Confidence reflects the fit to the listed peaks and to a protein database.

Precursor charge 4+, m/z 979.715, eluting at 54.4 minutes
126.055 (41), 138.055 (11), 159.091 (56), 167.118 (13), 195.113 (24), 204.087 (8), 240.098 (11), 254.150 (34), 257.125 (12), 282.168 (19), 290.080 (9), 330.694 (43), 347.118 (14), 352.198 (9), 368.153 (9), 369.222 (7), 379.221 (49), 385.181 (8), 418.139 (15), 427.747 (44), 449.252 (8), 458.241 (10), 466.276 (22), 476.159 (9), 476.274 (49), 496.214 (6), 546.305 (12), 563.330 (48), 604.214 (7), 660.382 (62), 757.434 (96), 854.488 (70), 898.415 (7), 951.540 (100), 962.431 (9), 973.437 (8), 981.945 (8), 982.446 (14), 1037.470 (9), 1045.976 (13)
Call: GTIWC(+57.02)EQPAPSSSHQHQHQQQQQQQPPPPPPPPR - 60%
Neutral mass: 3914.831 Da
Annotated peaks:
  159.091 imm. W
  167.118 int(PP-CO)
  195.113 int(PP)
  254.150 b3-H2O
  257.125 int(QQ)
  282.168 y5(2+)
  290.080 int(C(+57.02)E)
  330.694 y6(2+)
  347.118 int(WC(+57.02))
  352.198 y3-NH3
  369.222 y3
  379.221 y7(2+)
  385.181 int(QQQ)
  418.139 int(C(+57.02)EQ)
  427.747 y8(2+)
  449.252 y4-NH3
  458.241 b4
  466.276 y4
  476.159 int(WC(+57.02)E)
  476.274 y9(2+)
  496.214 int(PSSSH)
  546.305 y5-NH3
  563.330 y5
  604.214 int(WC(+57.02)EQ)
  660.382 y6
  757.434 y7
  854.488 y8
  951.540 y9

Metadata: This one is from Mus musculus. The study maps site-specific N-glycoforms across six mouse tissues (kidney, liver, pancreas, spleen, stomach, testis) to compare glycan heterogeneity between tissues. It uses an MS1-based glycopeptide detection method (Glyco-RIDGE). Glycopeptides were desialylated and some were fractionated on reversed-phase (ODS) before LC-MS. The sample: material: testis. The protease here was trypsin. MS/MS acquired on LTQ Orbitrap Velos.